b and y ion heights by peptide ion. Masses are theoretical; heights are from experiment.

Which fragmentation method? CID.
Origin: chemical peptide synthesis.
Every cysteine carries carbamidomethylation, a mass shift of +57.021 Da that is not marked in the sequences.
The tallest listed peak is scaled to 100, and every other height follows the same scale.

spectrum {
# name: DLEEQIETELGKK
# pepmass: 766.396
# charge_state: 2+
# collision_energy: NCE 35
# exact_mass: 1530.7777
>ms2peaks
229.12 | 8 b2
275.21 | 2 y2
332.23 | 12 y3
338.21 | 1 y6 2+
358.16 | 18 b3
402.73 | 1 y7 2+
445.31 | 22 y4
459.27 | 4 y8 2+
487.20 | 17 b4
523.30 | 3 y9 2+
574.36 | 12 y5
587.82 | 26 y10 2+
615.26 | 19 b5
652.34 | 53 y11 2+
675.40 | 62 y6
693.34 | 3 b12 2+
708.88 | 65 y12 2+
728.35 | 21 b6
804.45 | 100 y7
857.39 | 13 b7
917.53 | 87 y8
958.44 | 5 b8
1045.59 | 53 y9
1087.48 | 13 b9
1174.63 | 47 y10
1200.56 | 10 b10
1257.58 | 4 b11
1303.67 | 13 y11
1385.68 | 2 b12
}

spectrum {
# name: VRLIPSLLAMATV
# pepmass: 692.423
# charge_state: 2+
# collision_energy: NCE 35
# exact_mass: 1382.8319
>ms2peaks
219.13 | 3 y2
256.18 | 1 b2
290.17 | 2 y3
369.26 | 1 b3
390.26 | 1 b7 2+
421.21 | 3 y4
446.80 | 2 b8 2+
482.32 | 31 b9 2+
482.34 | 31 b4
492.25 | 4 y5
547.84 | 18 b10 2+
579.40 | 4 b5
583.36 | 48 b11 2+
605.33 | 10 y6
633.88 | 100 b12 2+
642.89 | 9 y12 2+
666.43 | 3 b6
718.42 | 1 y7
779.51 | 4 b7
805.45 | 1 y8
892.60 | 12 b8
902.50 | 18 y9
963.63 | 15 b9
1015.59 | 1 y10
1094.68 | 12 b10
1128.67 | 1 y11
1165.71 | 17 b11
1266.76 | 1 b12
1284.77 | 1 y12
}

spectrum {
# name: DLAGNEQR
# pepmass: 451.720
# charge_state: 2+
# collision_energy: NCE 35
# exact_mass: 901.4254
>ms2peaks
175.12 | 27 y1
229.12 | 52 b2
273.64 | 3 y4 2+
300.16 | 27 b3
302.15 | 4 y5 2+
303.18 | 16 y2
337.66 | 48 y6 2+
357.18 | 14 b4
394.21 | 15 y7 2+
432.22 | 17 y3
471.22 | 5 b5
546.26 | 12 y4
600.26 | 5 b6
603.28 | 62 y5
674.32 | 100 y6
728.32 | 11 b7
787.41 | 1 y7
}

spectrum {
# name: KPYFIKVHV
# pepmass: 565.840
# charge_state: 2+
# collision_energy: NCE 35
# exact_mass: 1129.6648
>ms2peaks
226.15 | 12 b2
255.15 | 15 y2
268.65 | 1 b4 2+
298.20 | 1 y5 2+
325.19 | 1 b5 2+
354.21 | 8 y3
389.22 | 6 b3
389.24 | 6 b6 2+
453.27 | 20 y7 2+
482.31 | 6 y4
501.79 | 44 y8 2+
507.30 | 100 b8 2+
536.29 | 20 b4
595.39 | 6 y5
649.37 | 7 b5
742.46 | 15 y6
777.47 | 3 b6
876.53 | 10 b7
905.52 | 17 y7
1002.58 | 21 y8
}

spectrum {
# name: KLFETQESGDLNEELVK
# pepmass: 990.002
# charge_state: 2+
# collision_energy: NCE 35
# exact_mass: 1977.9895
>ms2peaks
359.27 | 14 y3
389.25 | 5 b3
480.26 | 1 y8 2+
482.24 | 7 b8 2+
488.31 | 20 y4
518.30 | 15 b4
552.28 | 1 y10 2+
568.27 | 1 b10 2+
617.35 | 13 y5
619.34 | 13 b5
731.36 | 29 y13 2+
731.39 | 29 y6
746.35 | 14 b13 2+
747.40 | 24 b6
810.87 | 9 b14 2+
844.48 | 75 y7
869.41 | 8 y15 2+
876.45 | 41 b7
916.95 | 14 b16 2+
925.95 | 6 y16 2+
959.50 | 19 y8
963.48 | 26 b8
1016.53 | 46 y9
1020.50 | 5 b9
1103.56 | 100 y10
1135.53 | 54 b10
1232.60 | 56 y11
1248.61 | 23 b11
1360.66 | 18 y12
1362.65 | 14 b12
1461.71 | 51 y13
1491.70 | 18 b13
1590.75 | 18 y14
1620.74 | 16 b14
1733.82 | 15 b15
1737.82 | 16 y15
1832.89 | 13 b16
1850.90 | 6 y16
}

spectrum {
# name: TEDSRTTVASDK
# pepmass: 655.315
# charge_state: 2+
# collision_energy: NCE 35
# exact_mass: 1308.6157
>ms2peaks
231.10 | 6 b2
262.14 | 6 y2
349.17 | 11 y3
396.18 | 2 b7 2+
420.21 | 10 y4
439.24 | 1 y8 2+
481.23 | 4 b9 2+
482.76 | 100 y9 2+
540.27 | 18 y10 2+
582.26 | 6 b11 2+
589.26 | 16 b5
620.33 | 11 y6
690.31 | 2 b6
721.37 | 4 y7
791.35 | 12 b7
877.47 | 1 y8
890.42 | 16 b8
961.46 | 32 b9
964.51 | 5 y9
1048.49 | 8 b10
1079.53 | 8 y10
1163.52 | 32 b11
}

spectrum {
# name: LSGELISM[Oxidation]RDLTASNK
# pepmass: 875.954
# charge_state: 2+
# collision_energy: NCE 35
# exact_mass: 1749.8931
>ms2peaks
258.14 | 5 b3
261.16 | 7 y2
348.19 | 19 y3
387.19 | 11 b4
419.22 | 19 y4
500.27 | 28 b5
502.27 | 12 b9 2+
520.27 | 18 y5
526.26 | 7 y9 2+
613.36 | 18 b6
616.32 | 46 b11 2+
626.32 | 12 y11 2+
633.36 | 42 y6
666.85 | 12 b12 2+
682.86 | 28 y12 2+
700.39 | 17 b7
745.88 | 52 b14 2+
747.39 | 16 y13 2+
748.38 | 32 y7
775.90 | 59 y14 2+
802.90 | 51 b15 2+
819.41 | 50 y15 2+
847.42 | 100 b8
904.48 | 16 y8
1003.52 | 16 b9
1051.52 | 8 y9
1118.55 | 34 b10
1138.55 | 25 y10
1231.64 | 29 b11
1251.64 | 8 y11
1332.68 | 20 b12
1364.72 | 4 y12
1403.72 | 32 b13
1490.75 | 13 b14
1493.76 | 5 y13
1604.79 | 14 b15
}

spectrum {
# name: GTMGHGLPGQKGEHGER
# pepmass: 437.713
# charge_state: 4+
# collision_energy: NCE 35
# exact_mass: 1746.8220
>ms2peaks
152.58 | 1 y2 2+
159.08 | 4 b2
175.12 | 2 y1
181.10 | 1 y3 2+
228.77 | 1 y6 3+
249.62 | 2 y4 2+
271.11 | 1 b6 2+
271.47 | 1 y7 3+
290.12 | 1 b3
327.66 | 1 b7 2+
333.17 | 1 y9 3+
342.66 | 4 y6 2+
347.14 | 1 b4
361.18 | 6 y3
365.52 | 99 y10 3+
374.52 | 1 b12 3+
376.18 | 2 b8 2+
404.69 | 17 b9 2+
406.70 | 2 y7 2+
417.54 | 2 b13 3+
422.22 | 7 y12 3+
463.22 | 4 b14 3+
467.90 | 22 y13 3+
468.72 | 1 b10 2+
470.73 | 2 y8 2+
482.23 | 1 b15 3+
484.20 | 2 b5
486.91 | 33 y14 3+
498.24 | 1 y4
499.24 | 9 y9 2+
530.59 | 100 y15 3+
541.22 | 1 b6
547.77 | 90 y10 2+
561.28 | 1 b12 2+
564.27 | 1 y16 3+
604.31 | 2 y11 2+
625.80 | 2 b13 2+
627.28 | 1 y5
632.82 | 5 y12 2+
654.30 | 7 b7
684.31 | 2 y6
694.33 | 1 b14 2+
701.35 | 1 y13 2+
729.86 | 1 y14 2+
751.36 | 1 b8
787.36 | 1 b16 2+
795.38 | 1 y15 2+
808.38 | 1 b9
812.40 | 1 y7
936.44 | 1 b10
}

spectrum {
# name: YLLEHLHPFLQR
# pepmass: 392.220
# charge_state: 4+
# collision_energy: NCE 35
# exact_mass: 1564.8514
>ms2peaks
152.09 | 1 y2 2+
175.12 | 1 y1
266.49 | 1 y6 3+
277.15 | 10 b2
282.17 | 1 y4 2+
302.83 | 1 b7 3+
303.18 | 5 y2
304.18 | 1 y7 3+
328.67 | 1 b5 2+
330.70 | 100 y5 2+
335.18 | 1 b8 3+
349.87 | 8 y8 3+
384.21 | 1 b9 3+
385.22 | 1 b6 2+
390.24 | 1 b3
392.88 | 1 y9 3+
399.22 | 1 y6 2+
416.26 | 15 y3
421.90 | 1 b10 3+
453.75 | 42 b7 2+
464.59 | 1 b11 3+
468.27 | 1 y11 3+
502.27 | 1 b8 2+
519.28 | 1 b4
524.30 | 13 y8 2+
563.33 | 5 y4
575.81 | 3 b9 2+
588.82 | 14 y9 2+
632.35 | 1 b10 2+
645.36 | 3 y10 2+
656.34 | 1 b5
660.38 | 3 y5
696.38 | 1 b11 2+
701.90 | 1 y11 2+
769.42 | 1 b6
797.44 | 1 y6
906.48 | 1 b7
910.53 | 1 y7
1150.60 | 1 b9
}

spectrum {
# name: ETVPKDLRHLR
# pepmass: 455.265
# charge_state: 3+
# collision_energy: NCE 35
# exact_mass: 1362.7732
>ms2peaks
175.12 | 1 y1
213.13 | 1 y3 2+
231.10 | 1 b2
278.16 | 1 b5 2+
288.20 | 1 y2
291.19 | 1 y4 2+
330.17 | 1 b3
347.73 | 100 y5 2+
392.22 | 1 b7 2+
405.24 | 1 y6 2+
425.26 | 2 y3
427.22 | 2 b4
469.29 | 1 y7 2+
470.27 | 1 b8 2+
517.81 | 9 y8 2+
555.31 | 1 b5
567.35 | 3 y9 2+
581.36 | 1 y4
595.34 | 1 b10 2+
670.34 | 13 b6
694.45 | 1 y5
809.47 | 1 y6
937.57 | 1 y7
}

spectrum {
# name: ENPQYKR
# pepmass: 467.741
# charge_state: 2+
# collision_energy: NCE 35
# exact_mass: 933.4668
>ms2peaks
175.12 | 13 y1
244.09 | 16 b2
303.21 | 7 y2
341.15 | 17 b3
346.20 | 100 y5 2+
403.22 | 55 y6 2+
594.34 | 21 y4
632.27 | 4 b5
691.39 | 75 y5
760.36 | 2 b6
805.43 | 3 y6
}

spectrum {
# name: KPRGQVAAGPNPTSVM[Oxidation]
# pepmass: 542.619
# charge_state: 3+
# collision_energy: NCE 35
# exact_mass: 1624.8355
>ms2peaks
166.05 | 6 y1
220.14 | 1 b4 2+
226.15 | 1 b2
265.12 | 3 y2
284.17 | 1 b5 2+
333.71 | 1 b6 2+
352.15 | 2 y3
369.22 | 1 b7 2+
382.26 | 1 b3
404.74 | 3 b8 2+
433.25 | 1 b9 2+
439.28 | 1 b4
453.20 | 1 y4
481.78 | 6 b10 2+
538.80 | 1 b11 2+
550.25 | 1 y5
567.34 | 1 b5
587.33 | 1 b12 2+
637.85 | 10 b13 2+
664.30 | 1 y6
666.40 | 1 b6
681.37 | 14 b14 2+
700.85 | 1 y14 2+
730.90 | 100 b15 2+
737.44 | 1 b7
749.38 | 1 y15 2+
761.35 | 1 y7
808.48 | 1 b8
818.37 | 1 y8
865.50 | 1 b9
889.41 | 1 y9
960.45 | 1 y10
962.55 | 1 b10
1059.51 | 1 y11
}

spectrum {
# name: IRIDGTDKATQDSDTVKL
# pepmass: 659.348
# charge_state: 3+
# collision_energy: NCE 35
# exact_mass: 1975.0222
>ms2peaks
260.20 | 15 y2
270.19 | 4 b2
278.17 | 1 b5 2+
288.17 | 1 y5 2+
359.27 | 3 y3
383.28 | 3 b3
386.20 | 1 b7 2+
389.20 | 1 y7 2+
450.25 | 3 b8 2+
453.23 | 2 y8 2+
460.31 | 14 y4
485.77 | 8 b9 2+
498.30 | 21 b4
536.29 | 4 b10 2+
539.27 | 6 y10 2+
555.32 | 4 b5
575.34 | 3 y5
600.32 | 9 b11 2+
603.32 | 16 y11 2+
656.37 | 1 b6
701.35 | 6 b13 2+
711.36 | 2 y13 2+
739.87 | 7 y14 2+
758.87 | 54 b14 2+
771.40 | 26 b7
777.40 | 12 y7
797.38 | 4 y15 2+
809.39 | 23 b15 2+
853.93 | 6 y16 2+
858.92 | 100 b16 2+
899.49 | 10 b8
905.46 | 7 y8
922.97 | 22 b17 2+
970.53 | 3 b9
1006.51 | 12 y9
1071.58 | 3 b10
1077.54 | 7 y10
1199.64 | 1 b11
1205.64 | 1 y11
1314.66 | 2 b12
1320.66 | 1 y12
1401.70 | 1 b13
1516.72 | 1 b14
1617.77 | 1 b15
}

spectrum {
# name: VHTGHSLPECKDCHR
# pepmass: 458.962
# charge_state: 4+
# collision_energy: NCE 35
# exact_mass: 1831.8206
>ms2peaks
158.07 | 1 y3 3+
175.12 | 3 y1
178.09 | 1 b5 3+
196.42 | 1 y4 3+
198.11 | 1 b4 2+
207.10 | 1 b6 3+
237.13 | 12 b2
239.11 | 1 y5 3+
266.63 | 5 b5 2+
277.15 | 1 b8 3+
292.46 | 3 y6 3+
294.12 | 3 y4 2+
310.15 | 10 b6 2+
312.18 | 1 y2
320.16 | 1 b9 3+
335.47 | 1 y7 3+
338.18 | 1 b3
366.69 | 15 b7 2+
367.82 | 24 y8 3+
373.51 | 1 b10 3+
395.20 | 2 b4
405.52 | 2 y9 3+
415.22 | 2 b8 2+
416.20 | 2 b11 3+
434.53 | 15 y10 3+
438.18 | 23 y6 2+
454.55 | 1 b12 3+
472.21 | 4 y3
479.74 | 6 b9 2+
480.22 | 6 y11 3+
499.22 | 2 y12 3+
502.71 | 2 y7 2+
532.26 | 2 b5
532.91 | 13 y13 3+
551.23 | 100 y8 2+
553.58 | 4 b14 3+
559.76 | 2 b10 2+
578.59 | 1 y14 3+
587.24 | 5 y4
607.77 | 5 y9 2+
619.29 | 2 b6
623.80 | 6 b11 2+
651.29 | 7 y10 2+
681.32 | 1 b12 2+
715.33 | 2 y5
719.82 | 1 y11 2+
732.38 | 3 b7
748.33 | 1 y12 2+
875.36 | 1 y6
958.47 | 1 b9
1004.40 | 1 y7
1101.46 | 1 y8
1118.50 | 1 b10
}